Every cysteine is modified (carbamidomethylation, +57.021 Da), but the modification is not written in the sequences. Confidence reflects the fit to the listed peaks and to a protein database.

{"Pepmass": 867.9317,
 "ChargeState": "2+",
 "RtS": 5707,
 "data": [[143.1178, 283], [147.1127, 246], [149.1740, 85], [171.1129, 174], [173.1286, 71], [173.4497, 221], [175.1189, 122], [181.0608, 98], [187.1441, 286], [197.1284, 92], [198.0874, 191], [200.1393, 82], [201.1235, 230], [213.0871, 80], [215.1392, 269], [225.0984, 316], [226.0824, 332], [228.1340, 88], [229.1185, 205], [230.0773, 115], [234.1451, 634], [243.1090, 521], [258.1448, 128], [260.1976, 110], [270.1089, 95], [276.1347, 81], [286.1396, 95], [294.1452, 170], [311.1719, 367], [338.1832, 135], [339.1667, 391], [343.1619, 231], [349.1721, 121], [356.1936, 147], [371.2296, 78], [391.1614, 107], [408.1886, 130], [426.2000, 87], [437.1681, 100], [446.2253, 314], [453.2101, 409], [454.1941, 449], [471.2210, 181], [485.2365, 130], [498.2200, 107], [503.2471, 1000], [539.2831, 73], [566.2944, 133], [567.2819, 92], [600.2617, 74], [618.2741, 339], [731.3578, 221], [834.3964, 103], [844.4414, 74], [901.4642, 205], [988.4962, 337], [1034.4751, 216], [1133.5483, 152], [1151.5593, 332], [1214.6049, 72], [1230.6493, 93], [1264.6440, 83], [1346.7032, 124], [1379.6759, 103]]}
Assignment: QNIDIYSGLLDGPN(deam)SK
ID confidence: near certain
Other possibilities: none found
Mods: deamidation on N14
Monoisotopic mass: 1733.8472 Da
Error: +1.0 ppm
Protein's organism: Fusobacterium nucleatum
Order not shown by the fragments: Q1-N2
Peak assignments:
int. GL-CO: 143.12
y1: 147.11
int. GL: 171.11
int. NI-CO: 200.14
int. ID-CO: 201.12
int. PN(deam): 213.09
b2-H2O: 225.10
b2-NH3: 226.08
int. NI: 228.13
int. ID: 229.12
y2: 234.15
b2: 243.11
int. SGL: 258.14
int. DGP: 270.11
int. LDG: 286.14
b3-H2O: 338.18
b3-NH3: 339.17
int. NID: 343.16
y3: 349.17
b3: 356.19
int. SGLL: 371.23
y4: 446.23
b4-H2O: 453.21
b4-NH3: 454.19
b4: 471.22
y5-H2O: 485.24
y5: 503.25
b5-H2O: 566.29
b5-NH3: 567.28
y6-H2O: 600.26
y6: 618.27
y7: 731.36
b7: 834.40
y8: 844.44
y9: 901.46
y10: 988.50
y11-H2O: 1133.55
y11: 1151.56
b11-H2O: 1214.60
y12: 1264.64
y13: 1379.68

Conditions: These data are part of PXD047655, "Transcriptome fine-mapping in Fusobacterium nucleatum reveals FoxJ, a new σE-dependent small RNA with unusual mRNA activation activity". Sample from Fusobacterium nucleatum subsp. nucleatum ATCC 23726. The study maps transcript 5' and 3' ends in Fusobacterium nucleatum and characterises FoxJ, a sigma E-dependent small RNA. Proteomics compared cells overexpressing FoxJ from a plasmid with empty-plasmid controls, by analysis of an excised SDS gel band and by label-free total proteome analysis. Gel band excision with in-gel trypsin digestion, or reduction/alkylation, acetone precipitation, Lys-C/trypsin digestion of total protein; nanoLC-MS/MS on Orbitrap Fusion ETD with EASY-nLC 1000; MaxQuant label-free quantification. Recorded for this sample: strain: ATCC 23726; material: cells; genome: NZ_CP028109.1. The protein sample was treated with trypsin for digestion. Setup: Orbitrap Fusion, HCD.